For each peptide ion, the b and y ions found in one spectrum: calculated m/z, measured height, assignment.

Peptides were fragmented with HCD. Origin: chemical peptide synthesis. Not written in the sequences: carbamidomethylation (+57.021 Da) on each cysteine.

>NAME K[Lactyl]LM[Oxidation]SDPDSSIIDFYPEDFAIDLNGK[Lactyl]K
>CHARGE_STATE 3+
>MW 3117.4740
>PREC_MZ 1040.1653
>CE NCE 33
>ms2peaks
147.113, Intensität 154 (y1+)
314.207, Intensität 167 (b2+)
404.250, Intensität 137 (y3+)
438.194, Intensität 85 (b7++)
461.243, Intensität 172 (b3+)
518.293, Intensität 173 (y4+)
548.275, Intensität 78 (b4+)
631.377, Intensität 323 (y5+)
663.302, Intensität 382 (b5+)
709.862, Intensität 226 (y12++)
746.404, Intensität 358 (y6+)
791.393, Intensität 79 (y13++)
859.488, Intensität 152 (y7+)
875.382, Intensität 135 (b7+)
930.525, Intensität 221 (y8+)
962.414, Intensität 90 (b8+)
1049.446, Intensität 308 (b9+)
1077.594, Intensität 227 (y9+)
1162.530, Intensität 124 (b10+)
1192.621, Intensität 194 (y10+)
1321.663, Intensität 159 (y11+)
1390.641, Intensität 113 (b12+)
1418.716, Intensität 1000 (y12+)
1581.780, Intensität 115 (y13+)
1843.875, Intensität 99 (y15+)
//

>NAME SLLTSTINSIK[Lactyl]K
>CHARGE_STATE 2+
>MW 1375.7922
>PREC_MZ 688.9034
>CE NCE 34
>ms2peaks
147.113, Intensität 482 (y1+)
347.229, Intensität 898 (y2+)
502.287, Intensität 22 (b5+)
547.345, Intensität 1000 (y4+)
588.845, Intensität 89 (y10++)
830.462, Intensität 242 (b8+)
1030.578, Intensität 153 (b10+)
1176.683, Intensität 913 (y10+)
1230.694, Intensität 36 (b11+)
//

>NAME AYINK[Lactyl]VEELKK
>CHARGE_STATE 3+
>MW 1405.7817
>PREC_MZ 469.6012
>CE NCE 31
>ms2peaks
147.113, Intensität 396 (y1+)
194.650, Intensität 8 (y3++)
235.108, Intensität 635 (b2+)
275.208, Intensität 201 (y2+)
323.692, Intensität 1 (y5++)
331.679, Intensität 31 (b5++)
348.192, Intensität 70 (b3+)
373.226, Intensität 40 (y6++)
388.292, Intensität 188 (y3+)
462.235, Intensität 35 (b4+)
473.284, Intensität 294 (y7++)
517.334, Intensität 165 (y4+)
530.306, Intensität 1000 (y8++)
586.848, Intensität 999 (y9++)
646.377, Intensität 549 (y5+)
662.351, Intensität 43 (b5+)
668.380, Intensität 305 (y10++)
745.445, Intensität 619 (y6+)
761.419, Intensität 5 (b6+)
945.562, Intensität 335 (y7+)
1019.504, Intensität 1 (b8+)
1059.604, Intensität 368 (y8+)
//

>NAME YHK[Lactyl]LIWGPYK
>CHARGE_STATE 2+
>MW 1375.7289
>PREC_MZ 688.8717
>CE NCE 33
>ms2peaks
147.113, Intensität 393 (y1+)
301.130, Intensität 1000 (b2+)
310.176, Intensität 196 (y2+)
407.229, Intensität 266 (y3+)
464.250, Intensität 904 (y4+)
501.246, Intensität 517 (b3+)
607.340, Intensität 535 (y9++)
614.330, Intensität 168 (b4+)
650.330, Intensität 516 (y5+)
763.414, Intensität 175 (y6+)
876.498, Intensität 343 (y7+)
970.515, Intensität 166 (b7+)
1076.614, Intensität 610 (y8+)
//

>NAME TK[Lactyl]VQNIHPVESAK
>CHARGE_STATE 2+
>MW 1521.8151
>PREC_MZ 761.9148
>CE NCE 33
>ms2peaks
147.113, Intensität 102 (y1+)
218.150, Intensität 64 (y2+)
302.171, Intensität 928 (b2+)
305.182, Intensität 176 (y3+)
401.239, Intensität 347 (b3+)
434.225, Intensität 110 (y4+)
529.298, Intensität 39 (b4+)
533.293, Intensität 72 (y5+)
561.799, Intensität 24 (y10++)
611.333, Intensität 86 (y11++)
630.346, Intensität 1000 (y6+)
643.341, Intensität 67 (b5+)
711.391, Intensität 62 (y12++)
756.425, Intensität 135 (b6+)
767.405, Intensität 429 (y7+)
880.489, Intensität 138 (y8+)
893.484, Intensität 133 (b7+)
994.532, Intensität 226 (y9+)
1089.605, Intensität 17 (b9+)
1122.590, Intensität 300 (y10+)
1218.648, Intensität 47 (b10+)
1221.659, Intensität 476 (y11+)
1376.717, Intensität 25 (b12+)
//

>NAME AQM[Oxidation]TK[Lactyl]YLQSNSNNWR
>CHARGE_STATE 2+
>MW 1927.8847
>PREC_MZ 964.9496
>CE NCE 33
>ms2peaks
175.119, Intensität 163 (y1+)
200.103, Intensität 282 (b2+)
347.138, Intensität 152 (b3+)
361.198, Intensität 116 (y2+)
448.186, Intensität 53 (b4+)
475.241, Intensität 75 (y3+)
589.284, Intensität 74 (y4+)
648.302, Intensität 69 (b5+)
676.316, Intensität 161 (y5+)
790.359, Intensität 199 (y6+)
811.365, Intensität 41 (b6+)
877.391, Intensität 660 (y7+)
924.450, Intensität 44 (b7+)
1005.450, Intensität 726 (y8+)
1118.534, Intensität 750 (y9+)
1281.597, Intensität 1000 (y10+)
1481.713, Intensität 269 (y11+)
1582.761, Intensität 269 (y12+)
1729.796, Intensität 25 (y13+)
//

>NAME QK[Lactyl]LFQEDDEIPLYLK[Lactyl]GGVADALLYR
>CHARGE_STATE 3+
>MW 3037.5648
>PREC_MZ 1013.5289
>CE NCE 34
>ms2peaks
175.119, Intensität 172 (y1+)
329.182, Intensität 74 (b2+)
338.182, Intensität 88 (y2+)
442.266, Intensität 112 (b3+)
451.266, Intensität 114 (y3+)
538.748, Intensität 22 (b8++)
564.350, Intensität 33 (y4+)
589.334, Intensität 81 (b4+)
603.270, Intensität 25 (b9++)
617.843, Intensität 28 (y11++)
635.388, Intensität 333 (y5+)
659.812, Intensität 25 (b10++)
717.393, Intensität 48 (b5+)
750.414, Intensität 130 (y6+)
821.452, Intensität 251 (y7+)
846.436, Intensität 30 (b6+)
920.520, Intensität 48 (y8+)
961.463, Intensität 48 (b7+)
977.541, Intensität 249 (y9+)
1034.563, Intensität 1000 (y10+)
1076.490, Intensität 64 (b8+)
1205.532, Intensität 198 (b9+)
1234.679, Intensität 382 (y11+)
1318.616, Intensität 210 (b10+)
1347.763, Intensität 247 (y12+)
1510.826, Intensität 125 (y13+)
1720.963, Intensität 128 (y15+)
//

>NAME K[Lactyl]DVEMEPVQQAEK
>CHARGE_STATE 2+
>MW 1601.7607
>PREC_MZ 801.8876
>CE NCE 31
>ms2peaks
147.113, Intensität 112 (y1+)
276.155, Intensität 142 (y2+)
316.150, Intensität 610 (b2+)
347.193, Intensität 81 (y3+)
400.219, Intensität 62 (y7++)
415.219, Intensität 508 (b3+)
475.251, Intensität 96 (y4+)
500.736, Intensität 13 (b8++)
544.261, Intensität 156 (b4+)
603.310, Intensität 293 (y5+)
675.302, Intensität 36 (b5+)
702.378, Intensität 65 (y6+)
799.431, Intensität 1000 (y7+)
804.344, Intensität 62 (b6+)
928.473, Intensität 200 (y8+)
1000.466, Intensität 35 (b8+)
1059.514, Intensität 294 (y9+)
1128.524, Intensität 7 (b9+)
1188.557, Intensität 250 (y10+)
1256.583, Intensität 11 (b10+)
1287.625, Intensität 169 (y11+)
1402.652, Intensität 71 (y12+)
//

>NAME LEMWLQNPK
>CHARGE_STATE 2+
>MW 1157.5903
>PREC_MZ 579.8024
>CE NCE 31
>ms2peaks
147.113, Intensität 302 (y1+)
243.134, Intensität 1000 (b2+)
244.166, Intensität 605 (y2+)
358.208, Intensität 249 (y3+)
374.174, Intensität 244 (b3+)
393.219, Intensität 38 (y6++)
486.267, Intensität 244 (y4+)
560.254, Intensität 18 (b4+)
599.351, Intensität 643 (y5+)
673.338, Intensität 84 (b5+)
785.430, Intensität 631 (y6+)
915.439, Intensität 19 (b7+)
916.471, Intensität 638 (y7+)
1045.514, Intensität 104 (y8+)
//

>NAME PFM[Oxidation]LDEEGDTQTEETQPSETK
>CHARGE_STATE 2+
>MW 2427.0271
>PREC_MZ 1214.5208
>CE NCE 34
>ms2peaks
147.113, Intensität 56 (y1+)
245.128, Intensität 364 (b2+)
248.160, Intensität 197 (y2+)
377.203, Intensität 56 (y3+)
392.164, Intensität 492 (b3+)
464.235, Intensität 109 (y4+)
505.248, Intensität 83 (b4+)
561.288, Intensität 1000 (y5+)
620.275, Intensität 134 (b5+)
689.346, Intensität 30 (y6+)
790.394, Intensität 95 (y7+)
878.360, Intensität 38 (b7+)
919.437, Intensität 110 (y8+)
1048.479, Intensität 50 (y9+)
1050.408, Intensität 32 (b9+)
1149.527, Intensität 114 (y10+)
1378.633, Intensität 52 (y12+)
1550.682, Intensität 81 (y14+)
//

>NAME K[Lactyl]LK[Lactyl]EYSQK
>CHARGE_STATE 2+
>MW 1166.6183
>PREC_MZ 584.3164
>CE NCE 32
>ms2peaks
147.113, Intensität 430 (y1+)
263.137, Intensität 28 (y4++)
275.171, Intensität 112 (y2+)
314.207, Intensität 337 (b2+)
322.187, Intensität 10 (b4++)
362.203, Intensität 380 (y3+)
514.324, Intensität 405 (b3+)
525.267, Intensität 325 (y4+)
643.366, Intensität 98 (b4+)
654.309, Intensität 395 (y5+)
806.429, Intensität 38 (b5+)
854.425, Intensität 1000 (y6+)
967.509, Intensität 451 (y7+)
1021.520, Intensität 14 (b7+)
//

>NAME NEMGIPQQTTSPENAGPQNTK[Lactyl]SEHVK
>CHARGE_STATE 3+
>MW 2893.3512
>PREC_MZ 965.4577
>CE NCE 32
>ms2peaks
147.113, Intensität 83 (y1+)
244.093, Intensität 786 (b2+)
246.181, Intensität 17 (y2+)
375.133, Intensität 309 (b3+)
383.240, Intensität 135 (y3+)
432.155, Intensität 970 (b4+)
512.283, Intensität 30 (y4+)
545.239, Intensität 181 (b5+)
571.794, Intensität 32 (y9++)
599.315, Intensität 102 (y5+)
620.320, Intensität 159 (y10++)
648.831, Intensität 135 (y11++)
684.349, Intensität 67 (y12++)
770.350, Intensität 19 (b7+)
799.431, Intensität 104 (y6+)
854.418, Intensität 58 (y15++)
897.934, Intensität 111 (y16++)
898.409, Intensität 11 (b8+)
900.479, Intensität 120 (y7+)
948.458, Intensität 104 (y17++)
998.982, Intensität 148 (y18++)
999.456, Intensität 57 (b9+)
1014.521, Intensität 32 (y8+)
1127.041, Intensität 25 (y20++)
1142.580, Intensität 12 (y9+)
1175.567, Intensität 1000 (y21++)
1187.536, Intensität 5 (b11+)
1232.109, Intensität 26 (y22++)
1239.633, Intensität 210 (y10+)
1296.654, Intensität 171 (y11+)
1326.140, Intensität 104 (y24++)
1367.691, Intensität 117 (y12+)
1481.734, Intensität 20 (y13+)
1598.712, Intensität 32 (b15+)
1610.777, Intensität 29 (y14+)
1655.733, Intensität 14 (b16+)
1707.830, Intensität 117 (y15+)
1794.862, Intensität 22 (y16+)
1895.909, Intensität 29 (y17+)
1996.957, Intensität 20 (y18+)
//